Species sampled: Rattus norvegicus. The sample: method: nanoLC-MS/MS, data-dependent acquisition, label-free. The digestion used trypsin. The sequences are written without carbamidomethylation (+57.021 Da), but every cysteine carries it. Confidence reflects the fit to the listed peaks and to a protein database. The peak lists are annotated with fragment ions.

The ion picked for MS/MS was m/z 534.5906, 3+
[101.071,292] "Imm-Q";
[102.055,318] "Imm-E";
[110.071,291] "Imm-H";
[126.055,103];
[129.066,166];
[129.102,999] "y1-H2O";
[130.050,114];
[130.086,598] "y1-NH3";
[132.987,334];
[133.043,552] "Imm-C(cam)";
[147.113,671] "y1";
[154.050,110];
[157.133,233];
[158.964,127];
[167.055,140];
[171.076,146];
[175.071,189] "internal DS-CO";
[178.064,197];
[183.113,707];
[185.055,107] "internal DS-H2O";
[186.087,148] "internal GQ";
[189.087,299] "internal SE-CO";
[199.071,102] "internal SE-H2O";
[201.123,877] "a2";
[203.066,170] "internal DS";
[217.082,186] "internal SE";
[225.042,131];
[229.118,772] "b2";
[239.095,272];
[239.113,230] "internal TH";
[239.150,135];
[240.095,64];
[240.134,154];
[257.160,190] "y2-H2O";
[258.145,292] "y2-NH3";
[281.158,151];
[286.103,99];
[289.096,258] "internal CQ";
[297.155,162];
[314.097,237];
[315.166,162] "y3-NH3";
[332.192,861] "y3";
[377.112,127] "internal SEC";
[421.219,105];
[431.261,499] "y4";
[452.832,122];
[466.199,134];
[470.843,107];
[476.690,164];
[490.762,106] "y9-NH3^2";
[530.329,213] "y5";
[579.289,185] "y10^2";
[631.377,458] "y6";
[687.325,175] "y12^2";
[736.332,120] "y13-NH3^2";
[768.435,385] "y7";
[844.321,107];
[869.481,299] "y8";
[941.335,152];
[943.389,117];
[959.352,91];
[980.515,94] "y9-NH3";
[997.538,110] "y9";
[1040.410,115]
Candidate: LDSECQTHTVVGQK (99%)
Modified residues: only the fixed ones | Matched intensity: 69% | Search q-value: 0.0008 | Protein match: Odorant-binding protein (Obp1f, P08937) | Protein's organism: Rattus norvegicus | Observed mass: 1600.750 Da | Order not shown by the fragments: L1-D2, S3-E4, G12-Q13